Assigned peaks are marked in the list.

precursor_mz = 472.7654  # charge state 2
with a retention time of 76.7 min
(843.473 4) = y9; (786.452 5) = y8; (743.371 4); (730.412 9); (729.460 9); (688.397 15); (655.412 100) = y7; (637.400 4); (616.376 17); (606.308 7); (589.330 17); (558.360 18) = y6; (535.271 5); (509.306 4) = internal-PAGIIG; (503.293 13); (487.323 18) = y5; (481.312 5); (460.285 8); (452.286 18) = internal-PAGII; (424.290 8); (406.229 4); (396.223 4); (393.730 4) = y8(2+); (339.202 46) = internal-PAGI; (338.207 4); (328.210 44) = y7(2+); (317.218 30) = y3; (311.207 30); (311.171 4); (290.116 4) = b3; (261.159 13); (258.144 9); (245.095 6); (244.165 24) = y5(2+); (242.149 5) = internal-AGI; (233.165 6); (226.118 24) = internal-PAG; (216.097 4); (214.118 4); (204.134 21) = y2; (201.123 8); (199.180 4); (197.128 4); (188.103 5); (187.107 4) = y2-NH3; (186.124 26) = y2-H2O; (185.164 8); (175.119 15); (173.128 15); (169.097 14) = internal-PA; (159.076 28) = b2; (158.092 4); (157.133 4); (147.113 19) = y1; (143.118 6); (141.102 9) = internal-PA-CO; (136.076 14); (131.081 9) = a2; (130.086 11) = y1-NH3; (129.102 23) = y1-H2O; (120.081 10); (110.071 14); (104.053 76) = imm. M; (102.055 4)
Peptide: TGMPAGIIGK 99%
Monoisotopic mass: 943.5161 Da
Cleavages seen: 8 of 9
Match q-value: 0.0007
Measured neutral mass: 943.516 Da

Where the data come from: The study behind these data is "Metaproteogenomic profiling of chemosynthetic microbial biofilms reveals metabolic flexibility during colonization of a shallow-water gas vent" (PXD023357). The sample: organism: microbial mat metagenome (Epsilon- and Gammaproteobacteria); material: filamentous microbial biofilm; setting: shallow-water marine gas vent, about 3 m depth; extract: total protein, Laemmli buffer and urea, in-gel trypsin digest; method: label-free nanoLC-MS/MS, C18, Q Exactive HF, data-dependent acquisition. Digestion enzyme: trypsin.